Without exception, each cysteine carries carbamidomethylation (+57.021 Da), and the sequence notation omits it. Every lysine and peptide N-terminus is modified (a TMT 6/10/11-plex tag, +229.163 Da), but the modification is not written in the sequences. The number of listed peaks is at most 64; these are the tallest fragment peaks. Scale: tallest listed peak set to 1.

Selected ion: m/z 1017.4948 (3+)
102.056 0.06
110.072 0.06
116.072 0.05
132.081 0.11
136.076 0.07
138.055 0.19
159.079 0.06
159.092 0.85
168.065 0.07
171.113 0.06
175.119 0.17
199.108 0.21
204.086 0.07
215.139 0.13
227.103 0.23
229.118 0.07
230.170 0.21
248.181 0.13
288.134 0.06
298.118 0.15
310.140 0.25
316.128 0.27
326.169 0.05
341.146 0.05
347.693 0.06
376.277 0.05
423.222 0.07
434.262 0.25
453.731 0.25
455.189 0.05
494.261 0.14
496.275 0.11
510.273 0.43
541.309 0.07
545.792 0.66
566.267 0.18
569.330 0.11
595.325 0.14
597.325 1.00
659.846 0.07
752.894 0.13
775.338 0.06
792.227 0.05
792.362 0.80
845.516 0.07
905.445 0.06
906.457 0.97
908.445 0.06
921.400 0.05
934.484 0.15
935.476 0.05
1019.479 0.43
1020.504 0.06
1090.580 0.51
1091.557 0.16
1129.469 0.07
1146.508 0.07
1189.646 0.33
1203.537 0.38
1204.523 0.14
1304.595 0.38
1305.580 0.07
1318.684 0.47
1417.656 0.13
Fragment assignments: y(1) +R (175.119), y(4) +NNY (566.267), y(6) +PE (792.362), y(7) +E (921.400), y(9) +QP (1146.508), y(10) +G (1203.537), y(11) +T (1304.595), y(12) +I (1417.656), b(2) +GF (434.262), b(3) +Y (597.325), b(6) +PPD (906.457), b(8) +IA (1090.580), b(9) +V (1189.646), b(10) +E (1318.684), y(6)-NH3 (775.338), a(3) (569.330), internal AV (171.113), internal PE-CO (199.108), internal IT (215.139), internal PE (227.103), internal DI (229.118), internal EW-CO (288.134), internal EW-H2O (298.118), internal PPD (310.140), internal EW (316.128), internal PDI (326.169), internal PEN (341.146), internal PPDI (423.222), internal PENN (455.189), internal PPDIA (494.261), internal PDIAV (496.275), immonium E (102.056), immonium Y (136.076), immonium W (159.092), tag ion (230.170)
Leading candidate: GFYPPDIAVEWEITGQPEPENNYR (very strong, 99%)
Modifications: only the fixed ones
Calculated monoisotopic mass: 3049.4661 Da
Error: -1.1 ppm
Source protein: IgG constant region (A0A291NHG6)
Residues: 282-305

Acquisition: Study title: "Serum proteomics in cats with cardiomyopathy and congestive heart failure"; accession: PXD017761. The sample was sourced from Felis catus. The sample: material: serum. The proteins underwent trypsin digestion. The spectra were recorded on Q Exactive.